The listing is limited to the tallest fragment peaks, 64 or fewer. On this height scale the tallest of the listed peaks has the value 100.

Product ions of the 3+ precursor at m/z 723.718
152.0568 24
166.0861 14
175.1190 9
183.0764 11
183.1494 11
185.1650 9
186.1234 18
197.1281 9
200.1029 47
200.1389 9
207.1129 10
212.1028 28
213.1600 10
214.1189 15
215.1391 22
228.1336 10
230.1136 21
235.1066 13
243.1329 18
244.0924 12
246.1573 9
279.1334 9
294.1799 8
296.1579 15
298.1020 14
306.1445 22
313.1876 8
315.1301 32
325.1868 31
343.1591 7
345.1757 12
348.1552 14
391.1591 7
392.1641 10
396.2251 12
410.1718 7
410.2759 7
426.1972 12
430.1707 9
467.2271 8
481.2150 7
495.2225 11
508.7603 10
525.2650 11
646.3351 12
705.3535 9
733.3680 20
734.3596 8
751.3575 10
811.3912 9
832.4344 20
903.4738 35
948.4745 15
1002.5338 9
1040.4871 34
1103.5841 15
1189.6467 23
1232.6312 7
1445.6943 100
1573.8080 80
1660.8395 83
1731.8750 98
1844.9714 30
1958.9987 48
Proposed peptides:
#1 LPNLASPSAEGPPRPSPGTAPR: fairly confident
Molecular formula: C94H153N29O30
Share of listed intensity explained: 39%
Backbone bonds with an ion: 7 of 21
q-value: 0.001
Source protein: Target of Myb1 membrane trafficking protein (Tom1, O88746)
Residues: 457-478
Protein's organism: Mus musculus
Precursor neutral mass: 2168.132 Da
Marked peaks: 175.1190 y1; 1189.6467 y12; 1573.8080 y16; 1660.8395 y17; 1731.8750 y18; 1844.9714 y19; 1958.9987 y20; 325.1868 b3; 214.1189 y4-17^2; 183.1494 a2; 212.1028 GTA-18 internal; 230.1136 GTA internal; 343.1591 ASPS internal; 396.2251 PNLA internal

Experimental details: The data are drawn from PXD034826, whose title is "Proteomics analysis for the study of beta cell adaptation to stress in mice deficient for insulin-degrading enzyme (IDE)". Sample organism: Mus musculus. Sample details: strain: NOD; material: pancreatic islets. Enzymatic digestion was performed using trypsin. The measurements were made on timsTOF. Processing: isotope clusters collapsed and converted to charge 1; other peaks left as measured.